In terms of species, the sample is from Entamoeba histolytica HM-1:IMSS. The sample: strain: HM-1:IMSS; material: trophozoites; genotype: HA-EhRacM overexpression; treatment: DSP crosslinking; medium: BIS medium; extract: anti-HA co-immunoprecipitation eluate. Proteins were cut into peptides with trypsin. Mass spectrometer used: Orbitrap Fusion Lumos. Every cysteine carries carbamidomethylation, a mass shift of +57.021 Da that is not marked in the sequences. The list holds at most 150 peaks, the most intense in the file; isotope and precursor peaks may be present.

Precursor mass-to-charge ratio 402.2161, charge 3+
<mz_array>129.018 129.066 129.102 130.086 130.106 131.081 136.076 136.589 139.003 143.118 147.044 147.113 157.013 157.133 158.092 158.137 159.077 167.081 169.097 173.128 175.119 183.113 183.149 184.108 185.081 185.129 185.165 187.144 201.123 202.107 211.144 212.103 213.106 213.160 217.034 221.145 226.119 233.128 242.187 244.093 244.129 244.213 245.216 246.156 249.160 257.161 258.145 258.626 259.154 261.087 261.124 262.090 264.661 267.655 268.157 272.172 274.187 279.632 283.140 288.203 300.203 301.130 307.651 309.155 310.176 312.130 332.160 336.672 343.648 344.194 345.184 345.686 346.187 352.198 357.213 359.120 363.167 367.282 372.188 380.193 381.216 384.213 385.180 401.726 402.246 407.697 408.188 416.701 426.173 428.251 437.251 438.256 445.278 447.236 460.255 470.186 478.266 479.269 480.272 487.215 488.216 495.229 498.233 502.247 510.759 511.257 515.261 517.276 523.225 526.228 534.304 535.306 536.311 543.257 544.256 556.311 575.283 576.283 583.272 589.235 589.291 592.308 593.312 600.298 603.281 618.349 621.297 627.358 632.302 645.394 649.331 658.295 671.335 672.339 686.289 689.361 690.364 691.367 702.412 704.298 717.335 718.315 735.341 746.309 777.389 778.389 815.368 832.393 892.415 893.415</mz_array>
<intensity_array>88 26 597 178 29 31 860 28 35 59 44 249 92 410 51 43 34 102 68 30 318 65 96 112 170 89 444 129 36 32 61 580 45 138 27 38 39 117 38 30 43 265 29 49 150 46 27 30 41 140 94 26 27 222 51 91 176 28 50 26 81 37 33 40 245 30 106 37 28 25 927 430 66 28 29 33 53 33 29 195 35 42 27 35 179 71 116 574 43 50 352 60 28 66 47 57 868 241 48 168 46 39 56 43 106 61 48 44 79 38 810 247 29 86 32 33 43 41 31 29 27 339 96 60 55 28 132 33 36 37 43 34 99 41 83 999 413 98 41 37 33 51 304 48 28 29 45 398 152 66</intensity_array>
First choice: ALKDQDPYVR
Probability: 0.99
Theoretical neutral mass: 1203.6248 Da
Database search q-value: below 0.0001
Taxon: Entamoeba histolytica
Neutral mass: 1203.626 Da
Peak labels: 136.076 (immonium Y); 534.304 (y4); 157.133 (a2); 437.251 (y3); 175.119 (y1); 535.306 (y4 13C); 267.655 (y4^2); 380.193 (y6-18^2); 274.187 (y2); 487.215 (KDQD internal); 892.415 (y7); 510.759 (y8^2); 671.335 (b6); 185.129 (b2); 893.415 (y7 13C); 511.257 (y8^2 13C); 438.256 (y3 13C); 158.092 (y1-17); 268.157 (y4^2 13C); 428.251 (b4); 257.161 (y2-17); 488.216 (KDQD internal 13C); 517.276 (y4-17); 158.137 (a2 13C); 502.247 (y8-17^2); 649.331 (y5); 672.339 (b6 13C); 632.302 (y5-17); 359.120 (DQD internal); 556.311 (b5); 357.213 (LKD internal); 372.188 (KDQ internal); 536.311 (y4 13C2); 777.389 (y6)
Likely also present: IPNPAYK (2+), giving 147.113 (y1); 211.144 (b2); 310.176 (y2); 381.216 (y3); 478.266 (y4); 592.308 (y5); 689.361 (y6)